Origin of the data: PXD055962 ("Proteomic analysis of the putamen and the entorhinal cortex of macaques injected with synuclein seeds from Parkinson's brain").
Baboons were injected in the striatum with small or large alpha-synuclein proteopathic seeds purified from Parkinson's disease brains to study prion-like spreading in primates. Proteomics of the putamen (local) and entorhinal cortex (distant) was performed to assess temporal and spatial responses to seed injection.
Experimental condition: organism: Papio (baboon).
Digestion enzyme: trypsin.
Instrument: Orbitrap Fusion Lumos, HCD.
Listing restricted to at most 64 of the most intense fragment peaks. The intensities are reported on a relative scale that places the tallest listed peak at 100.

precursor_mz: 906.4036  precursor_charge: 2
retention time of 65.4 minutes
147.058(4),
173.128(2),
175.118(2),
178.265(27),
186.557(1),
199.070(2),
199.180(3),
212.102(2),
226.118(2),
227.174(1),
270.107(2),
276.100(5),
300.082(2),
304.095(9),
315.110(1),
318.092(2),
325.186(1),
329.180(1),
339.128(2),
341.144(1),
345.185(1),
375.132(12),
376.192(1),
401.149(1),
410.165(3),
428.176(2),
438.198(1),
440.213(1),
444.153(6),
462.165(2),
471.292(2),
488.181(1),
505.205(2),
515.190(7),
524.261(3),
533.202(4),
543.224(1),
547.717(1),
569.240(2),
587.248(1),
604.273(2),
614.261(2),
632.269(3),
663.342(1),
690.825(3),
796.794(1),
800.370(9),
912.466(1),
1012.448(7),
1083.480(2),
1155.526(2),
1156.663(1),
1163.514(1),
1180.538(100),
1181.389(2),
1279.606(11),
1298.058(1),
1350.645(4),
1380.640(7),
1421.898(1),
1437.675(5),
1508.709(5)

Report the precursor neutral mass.
1810.793 Da, where the mass equals 2 times (m/z − 1.00728).

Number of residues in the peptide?
It has 15 residues.

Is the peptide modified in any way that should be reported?
Yes; carbamidomethylation on C1 and methylation on E2.

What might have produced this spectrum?
C[Carbamidomethyl]E[Methyl]ASAVPAPDFEWYR (probable)

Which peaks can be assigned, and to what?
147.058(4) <?>,
173.128(2) <?>,
175.118(2) <y1>,
178.265(27) <?>,
186.557(1) <?>,
199.070(2) <?>,
199.180(3) <?>,
212.102(2) <?>,
226.118(2) <?>,
227.174(1) <?>,
270.107(2) <?>,
276.100(5) <a2>,
300.082(2) <?>,
304.095(9) <b2>,
315.110(1) <?>,
318.092(2) <?>,
325.186(1) <?>,
329.180(1) <int ASAV>,
339.128(2) <?>,
341.144(1) <?>,
345.185(1) <?>,
375.132(12) <b3>,
376.192(1) <?>,
401.149(1) <?>,
410.165(3) <?>,
428.176(2) <?>,
438.198(1) <?>,
440.213(1) <?>,
444.153(6) <b4-H2O>,
462.165(2) <b4>,
471.292(2) <?>,
488.181(1) <?>,
505.205(2) <a5>,
515.190(7) <b5-H2O>,
524.261(3) <y3>,
533.202(4) <b5>,
543.224(1) <?>,
547.717(1) <?>,
569.240(2) <?>,
587.248(1) <?>,
604.273(2) <a6>,
614.261(2) <b6-H2O>,
632.269(3) <b6>,
663.342(1) <?>,
690.825(3) <?>,
796.794(1) <?>,
800.370(9) <?>,
912.466(1) <?>,
1012.448(7) <?>,
1083.480(2) <y8>,
1155.526(2) <?>,
1156.663(1) <?>,
1163.514(1) <y9-NH3>,
1180.538(100) <y9>,
1181.389(2) <?>,
1279.606(11) <y10>,
1298.058(1) <?>,
1350.645(4) <y11>,
1380.640(7) <?>,
1421.898(1) <?>,
1437.675(5) <y12>,
1508.709(5) <y13>

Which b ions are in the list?
b2, b3, b4, b5 and b6.

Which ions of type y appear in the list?
y1, y3, y8, y9, y10, y11, y12 and y13.

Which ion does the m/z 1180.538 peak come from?
The peak at m/z 1180.538 is the ion y9, which here means the last 9 residues (PAPDFEWYR), charge 1+.